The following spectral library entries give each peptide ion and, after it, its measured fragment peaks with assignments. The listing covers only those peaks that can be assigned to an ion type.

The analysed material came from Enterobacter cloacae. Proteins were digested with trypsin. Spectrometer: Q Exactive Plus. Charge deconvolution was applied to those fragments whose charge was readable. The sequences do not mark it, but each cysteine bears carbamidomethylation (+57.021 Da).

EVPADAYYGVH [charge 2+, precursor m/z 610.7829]
102.056: 0.11 "a1",
110.072: 0.35 "Imm-H",
136.076: 0.50 "Imm-Y",
141.103: 0.37 "internal PA-CO",
156.077: 0.73 "y1",
169.098: 0.34 "internal PA",
197.129: 0.05 "internal VP",
201.124: 0.73 "a2",
211.108: 0.08 "b2-H2O",
229.119: 0.13 "b2",
255.146: 0.09 "y2",
284.125: 0.32 "internal PAD",
312.167: 0.22 "y3",
355.163: 0.16 "internal PADA",
475.232: 0.23 "y4",
518.224: 0.09 "internal PADAY",
638.296: 0.18 "y5",
709.332: 0.19 "y6",
824.359: 0.52 "y7",
895.397: 0.43 "y8",
974.443: 0.09 "y9-H2O",
992.449: 1.00 "y9"
ID confidence: 0.99

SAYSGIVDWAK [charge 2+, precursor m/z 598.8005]
84.082: 0.10 "Imm-K-NH3",
86.097: 0.52 "Imm-L/I",
129.103: 0.11 "y1-H2O",
130.087: 0.03 "y1-NH3",
131.082: 0.29 "a2",
136.076: 1.00 "Imm-Y",
143.118: 0.05 "internal GI-CO",
147.113: 0.07 "y1",
159.077: 0.16 "b2",
159.092: 0.10 "Imm-W",
171.113: 0.05 "internal GI",
185.165: 0.27 "internal IV-CO",
201.124: 0.03 "y2-NH3",
213.160: 0.26 "internal IV",
218.151: 0.05 "y2",
223.108: 0.09 "internal YS-CO",
251.103: 0.08 "internal YS",
258.145: 0.04 "internal SGI",
322.141: 0.07 "b3",
401.183: 0.02 "internal VDW",
404.230: 0.16 "y3",
519.258: 0.11 "y4",
618.326: 0.19 "y5",
731.411: 0.04 "y6",
788.432: 0.30 "y7",
875.465: 0.40 "y8",
1020.514: 0.03 "y9-H2O",
1038.531: 0.13 "y9"
ID confidence: 0.99

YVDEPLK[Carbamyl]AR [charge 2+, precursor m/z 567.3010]
86.097: 0.25 "Imm-L/I",
102.055: 0.03 "Imm-E",
136.076: 0.95 "Imm-Y",
175.120: 0.11 "y1",
215.103: 0.03 "internal VD",
217.082: 0.04 "internal DE-CO",
235.145: 1.00 "a2",
245.077: 0.07 "internal DE",
246.157: 0.05 "y2",
263.140: 0.24 "b2",
378.167: 0.17 "b3",
417.260: 0.02 "y3",
530.345: 0.02 "y4",
610.368: 0.08 "y5-NH3",
627.395: 0.67 "y5",
739.417: 0.02 "y6-NH3",
756.437: 0.17 "y6",
854.438: 0.22 "y7-NH3",
871.465: 0.51 "y7",
970.536: 0.03 "y8"
ID confidence: 0.90

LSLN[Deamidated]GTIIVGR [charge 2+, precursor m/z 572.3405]
86.097: 1.00 "Imm-L/I",
173.129: 0.20 "a2",
175.119: 0.07 "y1",
183.113: 0.04 "b2-H2O",
187.144: 0.02 "internal TI-CO",
197.129: 0.02 "internal TI-H2O",
201.124: 0.17 "b2",
215.139: 0.03 "internal TI",
229.118: 0.02 "internal LN[Deamidated]",
232.141: 0.07 "y2",
296.197: 0.04 "b3-H2O",
331.208: 0.07 "y3",
387.189: 0.02 "internal LN[Deamidated]GT",
444.294: 0.12 "y4",
557.379: 0.09 "y5",
658.428: 0.08 "y6",
715.449: 0.20 "y7",
812.464: 0.07 "y8-H2O",
813.452: 0.05 "y8-NH3",
830.474: 0.69 "y8",
925.547: 0.05 "y9-H2O",
943.559: 0.24 "y9",
1012.581: 0.03 "y10-H2O",
1030.592: 0.14 "y10"
ID confidence: 0.99